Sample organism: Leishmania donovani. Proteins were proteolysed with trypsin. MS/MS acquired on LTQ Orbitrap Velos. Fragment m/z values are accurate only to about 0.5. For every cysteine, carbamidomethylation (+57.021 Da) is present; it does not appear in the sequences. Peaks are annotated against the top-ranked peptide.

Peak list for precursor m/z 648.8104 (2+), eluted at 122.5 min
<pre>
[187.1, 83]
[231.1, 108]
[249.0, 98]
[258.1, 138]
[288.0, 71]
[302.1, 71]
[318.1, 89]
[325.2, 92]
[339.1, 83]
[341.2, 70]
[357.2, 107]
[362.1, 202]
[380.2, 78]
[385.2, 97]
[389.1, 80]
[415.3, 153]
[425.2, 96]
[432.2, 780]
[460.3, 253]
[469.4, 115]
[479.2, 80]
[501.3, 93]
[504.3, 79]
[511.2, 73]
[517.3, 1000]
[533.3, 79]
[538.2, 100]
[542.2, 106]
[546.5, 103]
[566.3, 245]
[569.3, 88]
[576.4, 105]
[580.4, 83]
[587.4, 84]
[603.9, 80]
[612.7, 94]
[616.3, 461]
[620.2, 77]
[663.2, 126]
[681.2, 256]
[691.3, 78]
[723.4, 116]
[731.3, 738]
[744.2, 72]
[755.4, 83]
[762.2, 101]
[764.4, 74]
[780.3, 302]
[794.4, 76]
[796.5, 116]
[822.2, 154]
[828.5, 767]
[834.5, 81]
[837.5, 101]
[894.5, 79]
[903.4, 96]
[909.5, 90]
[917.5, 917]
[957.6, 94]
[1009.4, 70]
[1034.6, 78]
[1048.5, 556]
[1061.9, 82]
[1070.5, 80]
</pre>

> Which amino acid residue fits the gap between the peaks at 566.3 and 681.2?
The spacing comes out at 114.9. That corresponds to aspartate (D), residue mass 115.0.

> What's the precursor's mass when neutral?
1295.606 Da, from (m/z − 1.00728) × 2.

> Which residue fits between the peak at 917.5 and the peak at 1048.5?
Gap 131.0: methionine (M), residue mass 131.0.

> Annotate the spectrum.
460.3: y4
517.3: y5
616.3: y6
731.3: y7
917.5: y8
1048.5: y9
249.0: b2
380.2: b3
566.3: b4
681.2: b5
780.3: b6
894.5: b8
258.1: y2-NH3
385.2: y3-H2O
231.1: b2-H2O
362.1: b3-H2O
663.2: b5-H2O
762.2: b6-H2O
538.2: a4

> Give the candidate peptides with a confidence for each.
FTMWDVGGQQK [very strong, 99%]

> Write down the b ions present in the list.
b2, b3, b4, b5, b6 and b8.

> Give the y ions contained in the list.
y4, y5, y6, y7, y8 and y9.

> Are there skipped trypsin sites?
No, none.